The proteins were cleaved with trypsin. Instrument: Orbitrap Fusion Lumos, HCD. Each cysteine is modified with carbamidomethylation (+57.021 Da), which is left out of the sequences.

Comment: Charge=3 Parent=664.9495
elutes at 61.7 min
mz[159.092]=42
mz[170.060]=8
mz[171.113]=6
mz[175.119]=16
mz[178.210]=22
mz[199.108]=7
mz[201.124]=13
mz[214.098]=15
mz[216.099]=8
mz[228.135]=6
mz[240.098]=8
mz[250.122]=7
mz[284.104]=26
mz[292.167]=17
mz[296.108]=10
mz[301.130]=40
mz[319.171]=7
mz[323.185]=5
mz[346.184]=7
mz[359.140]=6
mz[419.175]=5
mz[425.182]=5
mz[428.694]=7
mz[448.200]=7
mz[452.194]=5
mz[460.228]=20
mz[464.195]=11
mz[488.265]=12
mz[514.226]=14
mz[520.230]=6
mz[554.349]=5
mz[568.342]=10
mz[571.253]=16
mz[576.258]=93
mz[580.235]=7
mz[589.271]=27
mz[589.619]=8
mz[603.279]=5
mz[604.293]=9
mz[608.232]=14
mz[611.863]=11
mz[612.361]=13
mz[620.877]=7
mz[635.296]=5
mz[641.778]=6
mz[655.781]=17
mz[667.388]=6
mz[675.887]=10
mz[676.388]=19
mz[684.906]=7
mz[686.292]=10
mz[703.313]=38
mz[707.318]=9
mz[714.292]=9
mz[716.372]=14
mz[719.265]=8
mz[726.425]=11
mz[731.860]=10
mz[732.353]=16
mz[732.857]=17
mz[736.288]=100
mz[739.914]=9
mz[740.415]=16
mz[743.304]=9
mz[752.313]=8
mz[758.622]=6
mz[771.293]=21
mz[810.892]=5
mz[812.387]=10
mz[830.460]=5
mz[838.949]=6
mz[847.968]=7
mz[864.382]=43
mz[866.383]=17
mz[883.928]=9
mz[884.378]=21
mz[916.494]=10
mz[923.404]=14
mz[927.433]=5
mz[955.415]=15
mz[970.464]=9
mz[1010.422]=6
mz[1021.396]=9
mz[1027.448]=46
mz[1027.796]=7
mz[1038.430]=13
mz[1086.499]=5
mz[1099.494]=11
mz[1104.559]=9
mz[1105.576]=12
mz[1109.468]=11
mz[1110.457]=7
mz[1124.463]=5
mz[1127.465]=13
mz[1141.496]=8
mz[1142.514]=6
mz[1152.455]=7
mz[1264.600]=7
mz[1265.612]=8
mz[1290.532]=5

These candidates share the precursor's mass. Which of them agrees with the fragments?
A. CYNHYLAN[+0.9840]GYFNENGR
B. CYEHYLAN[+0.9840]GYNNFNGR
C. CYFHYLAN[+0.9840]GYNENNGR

Answer: C

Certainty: 99%
Annotation: {"y1": 175.119, "a2": 296.108, "y3": 346.184, "y7-NH3 2+": 425.182, "internal YFH": 448.200, "y4": 460.228, "y5-H2O": 571.253, "a4": 580.235, "y5": 589.271, "b4": 608.232, "y6-NH3": 686.292, "y6": 703.313, "a5": 743.304, "b5": 771.293, "y7": 866.383, "b6": 884.378, "y8": 923.404, "b7": 955.415, "y9-NH3": 1021.396, "y9": 1038.430, "y10": 1109.468, "b9": 1127.465, "b10": 1290.532}